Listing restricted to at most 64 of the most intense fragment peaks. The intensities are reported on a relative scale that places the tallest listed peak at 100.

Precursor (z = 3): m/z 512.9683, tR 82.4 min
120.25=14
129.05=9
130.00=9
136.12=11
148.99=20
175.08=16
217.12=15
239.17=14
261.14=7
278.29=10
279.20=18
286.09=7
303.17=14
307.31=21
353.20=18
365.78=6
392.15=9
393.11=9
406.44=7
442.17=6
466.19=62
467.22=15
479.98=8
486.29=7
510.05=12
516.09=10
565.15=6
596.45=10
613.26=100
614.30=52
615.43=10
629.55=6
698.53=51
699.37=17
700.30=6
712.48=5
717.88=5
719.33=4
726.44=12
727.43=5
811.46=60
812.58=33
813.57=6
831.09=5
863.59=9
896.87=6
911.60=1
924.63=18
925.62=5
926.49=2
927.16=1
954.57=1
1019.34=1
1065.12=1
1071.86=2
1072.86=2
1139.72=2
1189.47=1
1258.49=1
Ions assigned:
| m/z | ion |
|---|---|
| 175.08 | y_1 |
| 303.17 | y_2 |
| 466.19 | y_3 |
| 613.26 | y_4 |
| 307.31 | y_4++ |
| 726.44 | y_5 |
| 954.57 | y_7 |
| 698.53 | b_6 |
| 811.46 | b_7 |
| 406.44 | b_7++ |
| 924.63 | b_8 |
| 286.09 | y_2-NH3 |
| 353.20 | b_3-H2O |
| 120.25 | immonium F |
| 136.12 | immonium Y |
| 467.22 | y_3 isotope |
| 614.30 | y_4 isotope |
| 699.37 | b_6 isotope |
| 727.43 | y_5 isotope |
| 812.58 | b_7 isotope |
| 925.62 | b_8 isotope |
Suggested sequence: TLRVLDLIFYQR (prob. 99%)
Mods: none
Formula: C72H117N19O18
Mass error: +0.4 ppm
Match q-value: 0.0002
Protein: Rho guanine nucleotide exchange factor 11 (Arhgef11, Q68FM7)
Location: 782-793
Species: Mus musculus
Precursor neutral mass: 1535.883 Da

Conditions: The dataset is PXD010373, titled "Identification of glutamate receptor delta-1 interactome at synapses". The sample under study is from Mus musculus. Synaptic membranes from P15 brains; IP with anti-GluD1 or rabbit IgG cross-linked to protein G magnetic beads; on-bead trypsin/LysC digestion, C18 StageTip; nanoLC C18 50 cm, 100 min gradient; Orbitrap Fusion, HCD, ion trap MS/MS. Conditions of this sample: strain: Swiss; material: brain synaptic membrane fraction; time: postnatal day 15; extract: immunoprecipitation, on-bead tryptic digest. Digested with trypsin. These are HCD spectra acquired on Orbitrap Fusion Lumos. Fragments were measured at unit resolution, so match them within 0.5 m/z.